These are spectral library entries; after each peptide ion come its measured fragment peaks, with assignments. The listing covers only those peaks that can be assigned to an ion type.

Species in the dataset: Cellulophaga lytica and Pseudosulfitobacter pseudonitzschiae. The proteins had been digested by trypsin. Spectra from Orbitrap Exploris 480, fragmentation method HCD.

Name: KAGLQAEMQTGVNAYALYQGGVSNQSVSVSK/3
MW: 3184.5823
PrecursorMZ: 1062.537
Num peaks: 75
101.071 5 Imm-Q
129.102 23 y1-H2O
130.086 3 y1-NH3
136.076 24 Imm-Y
147.113 8 y1
186.088 7 int NA
216.135 5 y2-H2O
234.145 44 y2
235.108 5 int AY
249.160 4 int LY-CO
260.106 4 int MQ
277.155 4 int LY
292.129 12 int YQ
333.213 9 y3
342.176 5 int GVNA
348.192 4 int YAL
349.151 9 int NAY
370.246 4 b4
405.213 4 int LYQ
420.188 5 int NAYA
420.246 62 y4
498.308 6 b5
519.318 10 y5
549.275 5 b11-H2O++
558.279 5 b11++
569.343 9 b6
606.349 20 y6
607.812 7 b12++
629.823 8 y13-H2O++
638.828 6 y13++
655.834 3 b13-H2O++
656.324 5 b13-NH3++
664.835 18 b13++
691.349 9 b14-H2O++
691.844 13 b14-NH3++
698.386 13 b7
700.354 99 b14++
720.359 7 y14++
734.403 11 y7
772.884 6 b15-H2O++
773.378 11 b15-NH3++
781.886 19 b15++
803.410 6 y16-H2O++
808.402 11 b16-H2O++
808.895 17 b16-NH3++
817.404 34 b16++
829.421 12 b8
848.450 17 y8
864.939 4 b17-H2O++
865.433 7 b17-NH3++
873.948 13 b17++
918.457 5 y9-NH3
935.480 64 y9
955.480 4 b18++
957.482 17 b9
1034.548 14 y10
1048.025 7 b20++
1058.531 14 b10
1091.570 34 y11
1115.551 10 b11
1130.574 4 y12-H2O
1148.591 100 y12
1214.621 25 b12
1258.641 5 y13-H2O
1259.623 21 y13-NH3
1276.650 39 y13
1328.667 7 b13
1399.703 13 b14
1422.691 4 y14-NH3
1439.714 36 y14
1552.796 11 y15
1562.765 8 b15
1623.829 8 y16
1633.803 10 b16
1746.893 7 b17
Probability correct: 99%